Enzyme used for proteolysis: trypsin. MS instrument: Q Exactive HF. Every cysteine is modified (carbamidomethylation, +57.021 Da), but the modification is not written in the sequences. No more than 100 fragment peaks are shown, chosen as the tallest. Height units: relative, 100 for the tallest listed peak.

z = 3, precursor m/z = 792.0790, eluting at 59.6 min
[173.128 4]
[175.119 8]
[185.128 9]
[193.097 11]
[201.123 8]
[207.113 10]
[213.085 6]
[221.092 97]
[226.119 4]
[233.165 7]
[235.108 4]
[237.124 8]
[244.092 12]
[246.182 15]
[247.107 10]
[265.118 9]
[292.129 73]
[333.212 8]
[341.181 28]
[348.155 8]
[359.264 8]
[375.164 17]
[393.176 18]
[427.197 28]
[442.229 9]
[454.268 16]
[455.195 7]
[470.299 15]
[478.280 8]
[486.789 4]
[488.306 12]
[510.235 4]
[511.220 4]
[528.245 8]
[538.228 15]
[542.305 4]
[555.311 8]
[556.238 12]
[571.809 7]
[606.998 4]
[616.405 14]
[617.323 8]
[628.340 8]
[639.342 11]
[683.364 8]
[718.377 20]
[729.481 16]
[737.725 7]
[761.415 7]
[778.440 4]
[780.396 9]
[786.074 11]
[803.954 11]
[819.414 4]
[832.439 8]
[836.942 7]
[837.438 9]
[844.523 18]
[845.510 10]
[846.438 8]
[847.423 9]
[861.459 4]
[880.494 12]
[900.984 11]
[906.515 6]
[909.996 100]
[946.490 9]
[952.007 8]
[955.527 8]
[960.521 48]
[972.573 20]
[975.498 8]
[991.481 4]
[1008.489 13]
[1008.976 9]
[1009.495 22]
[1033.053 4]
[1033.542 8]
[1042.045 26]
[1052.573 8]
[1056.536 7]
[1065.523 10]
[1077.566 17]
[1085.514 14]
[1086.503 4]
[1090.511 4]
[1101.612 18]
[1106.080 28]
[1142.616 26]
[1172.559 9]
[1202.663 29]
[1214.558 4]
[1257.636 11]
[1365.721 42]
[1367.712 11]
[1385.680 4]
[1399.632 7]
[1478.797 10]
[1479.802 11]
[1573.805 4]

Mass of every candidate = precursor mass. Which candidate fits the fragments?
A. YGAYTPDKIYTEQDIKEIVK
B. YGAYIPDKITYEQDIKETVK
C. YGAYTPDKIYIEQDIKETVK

YGAYTPDKIYTEQDIKEIVK, option A.

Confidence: very strong
Fragment assignments:
- a2, 193.097
- internal AY-CO, 207.113
- internal PD, 213.085
- b2, 221.092
- internal AY, 235.108
- internal YT-CO, 237.124
- internal QD, 244.092
- y2, 246.182
- internal YT-H2O, 247.107
- internal YT, 265.118
- b3, 292.129
- internal PDK, 341.181
- y3, 359.264
- internal GAYT, 393.176
- a4, 427.197
- internal TPDK, 442.229
- internal PDKI, 454.268
- b4, 455.195
- y4-H2O, 470.299
- y8-NH3++, 478.280
- y8++, 486.789
- y4, 488.306
- a5, 528.245
- b5-H2O, 538.228
- y9-H2O++, 542.305
- b5, 556.238
- y5, 616.405
- y11++, 683.364
- internal PDKIYT, 718.377
- y6, 729.481
- y19+++, 737.725
- precursor-H2O+++, 786.074
- y13++, 803.954
- y7, 844.523
- y14++, 861.459
- y15-H2O++, 900.984
- y15++, 909.996
- y16-NH3++, 952.007
- y16++, 960.521
- y8, 972.573
- b9-H2O, 991.481
- b17++, 1008.489
- b9, 1009.495
- y17-H2O++, 1033.053
- y17-NH3++, 1033.542
- y17++, 1042.045
- y18++, 1077.566
- y9, 1101.612
- y19++, 1106.080
- b10, 1172.559
- y10, 1202.663
- y11, 1365.721
- y12, 1478.797
- y12 iso1, 1479.802